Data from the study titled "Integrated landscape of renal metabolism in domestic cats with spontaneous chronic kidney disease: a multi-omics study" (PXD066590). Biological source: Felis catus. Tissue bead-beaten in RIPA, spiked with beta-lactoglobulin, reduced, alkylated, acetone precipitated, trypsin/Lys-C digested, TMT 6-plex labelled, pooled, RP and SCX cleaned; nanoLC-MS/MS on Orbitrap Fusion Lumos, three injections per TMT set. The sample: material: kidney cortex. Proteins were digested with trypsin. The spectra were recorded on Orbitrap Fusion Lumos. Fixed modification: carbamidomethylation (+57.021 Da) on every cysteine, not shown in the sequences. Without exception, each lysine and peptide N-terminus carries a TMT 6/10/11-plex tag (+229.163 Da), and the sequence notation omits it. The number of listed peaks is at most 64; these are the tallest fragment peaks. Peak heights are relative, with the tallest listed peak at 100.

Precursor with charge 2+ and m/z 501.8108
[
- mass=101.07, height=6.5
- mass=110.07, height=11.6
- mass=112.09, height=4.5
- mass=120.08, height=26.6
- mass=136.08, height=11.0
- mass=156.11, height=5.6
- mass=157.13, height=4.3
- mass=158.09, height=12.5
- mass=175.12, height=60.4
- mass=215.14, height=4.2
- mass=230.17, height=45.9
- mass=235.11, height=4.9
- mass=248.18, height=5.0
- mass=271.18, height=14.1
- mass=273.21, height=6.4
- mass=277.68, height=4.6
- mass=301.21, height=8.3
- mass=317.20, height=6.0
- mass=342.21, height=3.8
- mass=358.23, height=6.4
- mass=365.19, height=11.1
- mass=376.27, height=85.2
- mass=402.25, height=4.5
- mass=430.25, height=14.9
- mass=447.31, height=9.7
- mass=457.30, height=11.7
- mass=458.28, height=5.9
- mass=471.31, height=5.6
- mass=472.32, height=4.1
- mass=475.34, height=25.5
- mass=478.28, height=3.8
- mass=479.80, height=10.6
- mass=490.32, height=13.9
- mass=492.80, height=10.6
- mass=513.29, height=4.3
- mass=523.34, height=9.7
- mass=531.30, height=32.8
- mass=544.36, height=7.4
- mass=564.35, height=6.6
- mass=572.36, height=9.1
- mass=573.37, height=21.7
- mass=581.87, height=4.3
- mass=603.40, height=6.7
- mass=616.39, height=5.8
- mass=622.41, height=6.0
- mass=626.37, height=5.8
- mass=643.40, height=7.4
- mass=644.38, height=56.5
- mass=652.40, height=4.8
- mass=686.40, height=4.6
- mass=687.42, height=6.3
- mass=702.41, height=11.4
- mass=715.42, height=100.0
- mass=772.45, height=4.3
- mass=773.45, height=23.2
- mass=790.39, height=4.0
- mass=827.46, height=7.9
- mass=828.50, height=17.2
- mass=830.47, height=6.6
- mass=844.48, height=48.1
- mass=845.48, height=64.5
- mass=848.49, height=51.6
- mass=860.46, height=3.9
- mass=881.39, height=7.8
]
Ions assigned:
y1 +R 175.12
y4 +LAL 472.32
y5 +T 573.37
y6 +E 702.41
b1 +A 301.21
b2 +E 430.25
b3 +T 531.30
b4 +L 644.38
b5 +A 715.42
b6 +L 828.50
y1-NH3 158.09
y2-NH3 271.18
y3-NH3 342.21
b3-H2O 513.29
b4-H2O 626.37
a1 273.21
a2 402.25
a4 616.39
a5 687.42
p-H2O^2 492.80
immonium R-NH3 112.09
cleaved tag 230.17
Ranking:
1. AETLALR, high
Formula: C41[13C]4H80N11[15N]O13; Monoisotopic mass: 1001.6072 Da; Intensity explained: 44%; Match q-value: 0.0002; Taxon: Felis catus; Observed mass: 1001.607 Da